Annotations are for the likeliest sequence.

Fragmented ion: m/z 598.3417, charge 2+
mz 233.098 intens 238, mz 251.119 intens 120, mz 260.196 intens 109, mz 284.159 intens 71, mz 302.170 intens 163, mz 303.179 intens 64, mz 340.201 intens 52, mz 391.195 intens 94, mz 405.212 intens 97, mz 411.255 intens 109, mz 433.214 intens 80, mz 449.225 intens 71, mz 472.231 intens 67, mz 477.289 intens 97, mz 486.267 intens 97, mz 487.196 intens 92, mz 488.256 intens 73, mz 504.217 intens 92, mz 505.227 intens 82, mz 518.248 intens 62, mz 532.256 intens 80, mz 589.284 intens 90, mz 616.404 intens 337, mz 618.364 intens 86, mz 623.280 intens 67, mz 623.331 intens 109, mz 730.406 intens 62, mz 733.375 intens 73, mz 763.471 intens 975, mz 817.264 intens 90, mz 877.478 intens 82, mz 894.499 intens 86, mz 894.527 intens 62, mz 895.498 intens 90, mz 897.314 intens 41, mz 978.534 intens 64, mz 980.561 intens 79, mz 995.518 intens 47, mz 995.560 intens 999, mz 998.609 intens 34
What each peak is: y2 +IK 260.196, y6 616.404, y7 +F 763.471, y9 +TM 995.560, b3 +SIT 302.170, b4 +M 433.214, y8-NH3 877.478, y9-NH3 978.534, b3-H2O 284.159, int TM 233.098, int FGLS 405.212
What it could be:
#1 SITMFGLSVIK, 0.99
Modifications: none; Molecular formula: C55H94N12O15S; Bonds covered: 5 of 10; Neutral mass: 1194.669 Da; Residues whose order the peaks leave open: S1-I2, G6-V9, I10-K11

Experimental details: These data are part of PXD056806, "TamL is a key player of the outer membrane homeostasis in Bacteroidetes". Sample origin: Flavobacterium johnsoniae. Conditions of this sample: medium: CYE medium. The digestion used trypsin. The mass spectrometer used for acquisition was timsTOF Pro.